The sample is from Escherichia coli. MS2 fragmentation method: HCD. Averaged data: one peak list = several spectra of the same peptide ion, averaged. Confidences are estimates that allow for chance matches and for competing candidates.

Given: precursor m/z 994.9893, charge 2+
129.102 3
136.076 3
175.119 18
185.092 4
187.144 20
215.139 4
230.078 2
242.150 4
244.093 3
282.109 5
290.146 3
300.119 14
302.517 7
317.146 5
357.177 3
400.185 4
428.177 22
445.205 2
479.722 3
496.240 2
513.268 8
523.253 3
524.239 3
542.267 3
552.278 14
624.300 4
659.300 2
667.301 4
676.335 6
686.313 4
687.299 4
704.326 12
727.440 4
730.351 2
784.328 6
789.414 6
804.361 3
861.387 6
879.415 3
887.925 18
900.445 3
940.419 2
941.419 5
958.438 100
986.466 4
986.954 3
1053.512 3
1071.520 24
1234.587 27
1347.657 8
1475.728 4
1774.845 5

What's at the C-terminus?
It is arginine (R).

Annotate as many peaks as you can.
y1 +R 175.12; y2 +D 290.15; y4 +YV 552.28; y5 +D 667.30; y6 +H 804.36; y7 +G 861.39; y8 +P 958.44; y8 2+ 479.72; y9 +L 1071.52; y10 +Y 1234.59; y12 +QL 1475.73; y15 +PSD 1774.85; y15 2+ 887.93; b2 +TI 215.14; y8-H2O 940.42; y8-NH3 941.42; y9-H2O 1053.51; y15-NH3 2+ 879.42; b5-H2O 496.24; b6-H2O 624.30; b8-H2O 900.45; a2 187.14; internal PS 185.09; internal QL 242.15; internal DQ 244.09; internal PSD-H2O 282.11; internal PSD 300.12; internal DQL 357.18; internal PSDQ 428.18; internal PSDQLY 704.33; immonium Y 136.08

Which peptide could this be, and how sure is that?
1. TIPSDQLYLPGHDYVDR	confident, 99%

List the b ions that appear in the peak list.
b2.

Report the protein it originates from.
Fructose-bisphosphate aldolase class 1 (fbaB, P0A991), residues 22 to 38.

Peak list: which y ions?
y1, y2, y4, y5, y6, y7, y8, y9, y10, y12 and y15.